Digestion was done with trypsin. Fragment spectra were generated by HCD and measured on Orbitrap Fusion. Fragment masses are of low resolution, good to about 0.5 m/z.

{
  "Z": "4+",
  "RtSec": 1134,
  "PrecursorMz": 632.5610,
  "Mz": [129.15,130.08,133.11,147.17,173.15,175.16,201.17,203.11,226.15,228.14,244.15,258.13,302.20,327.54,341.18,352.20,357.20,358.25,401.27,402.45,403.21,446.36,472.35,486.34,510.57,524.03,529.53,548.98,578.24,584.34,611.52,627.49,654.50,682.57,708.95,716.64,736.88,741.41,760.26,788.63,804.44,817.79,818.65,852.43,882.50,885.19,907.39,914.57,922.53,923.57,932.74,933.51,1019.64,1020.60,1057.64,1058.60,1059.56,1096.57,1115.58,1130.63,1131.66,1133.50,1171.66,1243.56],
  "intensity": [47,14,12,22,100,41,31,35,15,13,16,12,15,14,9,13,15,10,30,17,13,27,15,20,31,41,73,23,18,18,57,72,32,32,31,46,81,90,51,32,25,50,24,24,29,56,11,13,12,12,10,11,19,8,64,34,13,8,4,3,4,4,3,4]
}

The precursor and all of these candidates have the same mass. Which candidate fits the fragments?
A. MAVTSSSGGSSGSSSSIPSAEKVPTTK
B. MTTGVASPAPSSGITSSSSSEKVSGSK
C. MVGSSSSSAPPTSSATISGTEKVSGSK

(A)

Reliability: 0.99
Assignments:
m/z 147.17: y1
m/z 446.36: y4
m/z 1057.64: y10
m/z 529.53: y10++
m/z 716.64: y14++
m/z 760.26: y15++
m/z 788.63: y16++
m/z 584.34: y18+++
m/z 932.74: y20++
m/z 1019.64: y22++
m/z 203.11: b2
m/z 302.20: b3
m/z 1096.57: b13
m/z 548.98: b13++
m/z 129.15: y1-H2O
m/z 923.57: y20-H2O++
m/z 1131.66: b25-H2O++
m/z 175.16: a2
m/z 1058.60: y10 iso1